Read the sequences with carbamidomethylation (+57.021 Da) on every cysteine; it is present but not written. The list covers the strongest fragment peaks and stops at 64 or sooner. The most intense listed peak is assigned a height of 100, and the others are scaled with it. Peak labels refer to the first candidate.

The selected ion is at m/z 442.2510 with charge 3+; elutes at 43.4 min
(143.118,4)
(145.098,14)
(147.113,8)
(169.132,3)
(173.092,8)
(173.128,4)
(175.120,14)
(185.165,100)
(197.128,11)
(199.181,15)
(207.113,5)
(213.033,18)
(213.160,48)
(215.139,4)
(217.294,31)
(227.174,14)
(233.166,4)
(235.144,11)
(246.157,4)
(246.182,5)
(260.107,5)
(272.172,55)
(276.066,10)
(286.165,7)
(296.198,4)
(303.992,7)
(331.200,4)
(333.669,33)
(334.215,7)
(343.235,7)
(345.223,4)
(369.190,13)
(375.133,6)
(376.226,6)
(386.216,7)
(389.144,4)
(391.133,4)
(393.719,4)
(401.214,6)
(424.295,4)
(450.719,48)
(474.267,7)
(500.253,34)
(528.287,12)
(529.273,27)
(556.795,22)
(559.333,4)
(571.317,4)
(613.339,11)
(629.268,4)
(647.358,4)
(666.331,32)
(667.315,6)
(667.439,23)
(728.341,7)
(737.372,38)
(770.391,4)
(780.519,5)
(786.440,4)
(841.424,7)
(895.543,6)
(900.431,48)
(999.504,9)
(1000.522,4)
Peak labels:
185.165 → a2
272.172 → y2
450.719 → y7(2+)
900.431 → y7
213.160 → b2
737.372 → y6
500.253 → y8(2+)
333.669 → y5(2+)
666.331 → y5
529.273 → y4
556.795 → y9(2+)
199.181 → int(LI-CO)
227.174 → int(LI)
175.120 → y1
369.190 → y6(2+)
613.339 → y10(2+)
999.504 → y8
376.226 → int(IVY)
401.214 → y3
Peptide: VLIVYAHQEPR 99%
Modifications: none
Chemical formula: C61H97N17O16
Bonds covered: 10 of 10
From protein: Ribosyldihydronicotinamide dehydrogenase [quinone] (NQO2, Q3SZT2)
Taxon: Bos taurus
Measured neutral mass: 1323.731 Da
Order taken from the database: none

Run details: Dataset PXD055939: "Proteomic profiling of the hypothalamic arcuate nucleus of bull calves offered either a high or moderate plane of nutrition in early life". The material is from Bos taurus. Recorded for this sample: material: hypothalamic arcuate nucleus. The peptides result from digestion with trypsin. Fragmentation: HCD; instrument: Q Exactive HF.